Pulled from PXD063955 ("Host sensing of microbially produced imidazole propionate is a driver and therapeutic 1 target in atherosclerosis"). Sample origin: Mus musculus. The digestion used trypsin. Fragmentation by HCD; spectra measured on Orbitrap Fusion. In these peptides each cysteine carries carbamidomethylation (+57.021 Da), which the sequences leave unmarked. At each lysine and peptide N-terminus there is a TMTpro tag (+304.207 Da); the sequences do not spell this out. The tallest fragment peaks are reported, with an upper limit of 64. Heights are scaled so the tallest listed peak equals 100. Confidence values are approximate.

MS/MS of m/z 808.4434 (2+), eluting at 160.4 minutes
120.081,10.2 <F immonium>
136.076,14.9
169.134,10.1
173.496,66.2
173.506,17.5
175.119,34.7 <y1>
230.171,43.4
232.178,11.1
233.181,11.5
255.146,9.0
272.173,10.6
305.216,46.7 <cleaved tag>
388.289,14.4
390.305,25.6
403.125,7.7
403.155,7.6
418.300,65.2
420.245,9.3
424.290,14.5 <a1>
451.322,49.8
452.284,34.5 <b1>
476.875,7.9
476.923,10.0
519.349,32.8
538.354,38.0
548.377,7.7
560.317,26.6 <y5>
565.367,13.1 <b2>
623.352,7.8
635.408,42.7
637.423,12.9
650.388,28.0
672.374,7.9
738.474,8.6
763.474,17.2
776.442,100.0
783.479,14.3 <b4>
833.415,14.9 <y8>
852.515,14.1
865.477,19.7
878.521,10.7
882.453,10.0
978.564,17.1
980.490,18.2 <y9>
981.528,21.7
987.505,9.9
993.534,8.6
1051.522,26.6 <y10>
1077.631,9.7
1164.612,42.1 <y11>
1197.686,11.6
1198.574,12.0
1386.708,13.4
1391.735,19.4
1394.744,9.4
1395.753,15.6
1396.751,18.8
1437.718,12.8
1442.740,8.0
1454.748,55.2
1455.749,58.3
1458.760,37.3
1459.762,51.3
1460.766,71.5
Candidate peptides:
* FIAFSGEGQSLR | confident, 99%
Theoretical neutral mass: 1614.8690 Da; Mass error: +2.0 ppm; Matched intensity: 20%; Bonds covered: 6 of 11; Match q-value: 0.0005; Protein: Ubiquitin recognition factor in ER-associated degradation protein 1 (Ufd1, P70362); Position in protein: 290-301; Taxon: Mus musculus; Observed mass: 1614.872 Da; Residues the ladder does not order: S5-E7, G8-L11
Probably co-isolated: LTMLNTVSK/2 at m/z 807.99, with y1 451.322, b2 519.349, y2 538.354, y3 637.423, b3 650.388, y4 738.474, b4 763.474, y5 852.515, b6 978.564, b7 1077.631, y8 1197.686